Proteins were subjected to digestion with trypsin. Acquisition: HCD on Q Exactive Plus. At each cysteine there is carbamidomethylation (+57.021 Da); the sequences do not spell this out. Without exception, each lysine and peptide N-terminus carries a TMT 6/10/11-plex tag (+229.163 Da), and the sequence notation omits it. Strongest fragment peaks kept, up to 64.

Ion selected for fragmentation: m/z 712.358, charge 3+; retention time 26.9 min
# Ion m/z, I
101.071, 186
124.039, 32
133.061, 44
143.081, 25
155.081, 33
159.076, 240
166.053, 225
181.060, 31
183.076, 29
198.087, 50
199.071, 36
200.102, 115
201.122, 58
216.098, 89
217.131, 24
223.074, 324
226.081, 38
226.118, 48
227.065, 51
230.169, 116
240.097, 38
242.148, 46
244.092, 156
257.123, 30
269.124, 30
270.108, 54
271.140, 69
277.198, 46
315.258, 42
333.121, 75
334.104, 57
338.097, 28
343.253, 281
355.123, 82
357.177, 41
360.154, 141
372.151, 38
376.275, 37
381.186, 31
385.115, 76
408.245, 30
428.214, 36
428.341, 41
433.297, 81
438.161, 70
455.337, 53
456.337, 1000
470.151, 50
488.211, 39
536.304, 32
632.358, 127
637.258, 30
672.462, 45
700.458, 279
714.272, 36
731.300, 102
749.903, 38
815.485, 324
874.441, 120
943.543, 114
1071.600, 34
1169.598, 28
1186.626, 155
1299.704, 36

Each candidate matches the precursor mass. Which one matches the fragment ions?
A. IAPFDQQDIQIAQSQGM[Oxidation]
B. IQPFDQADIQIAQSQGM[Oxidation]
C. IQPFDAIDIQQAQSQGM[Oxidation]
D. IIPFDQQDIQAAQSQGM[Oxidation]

D
Matched b and y ions by option: 5 for A, 5 for B, 5 for C and 12 for D.

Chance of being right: 99%
Marked peaks: y1+ +M[Oxidation] (166.053); y2+ +G (223.074); y4+ +SQ (438.161); y6+ +AQ (637.258); b1+ +I (343.253); b2+ +I (456.337); b4+ +PF (700.458); b5+ +D (815.485); b6+ +Q (943.543); b7+ +Q (1071.600); b8+ +D (1186.626); b9+ +I (1299.704); y2-CH4SO+ (159.076); y3-H2O+ (333.121); y3-NH3+ (334.104); b8-NH3+ (1169.598); a1+ (315.258); a2+ (428.341); a4+ (672.462); internal AA (143.081); internal QS-H2O (198.087); internal QA (200.102); internal QS (216.098); internal IQ (242.148); internal DQ (244.092); internal QQ (257.123); internal QAA (271.140); internal QDI (357.177); internal PFD (360.154); internal DQQ (372.151); internal DIQA (428.214); internal PFDQ (488.211); internal PFDQQD (731.300); immonium Q (101.071); intact tag (230.169)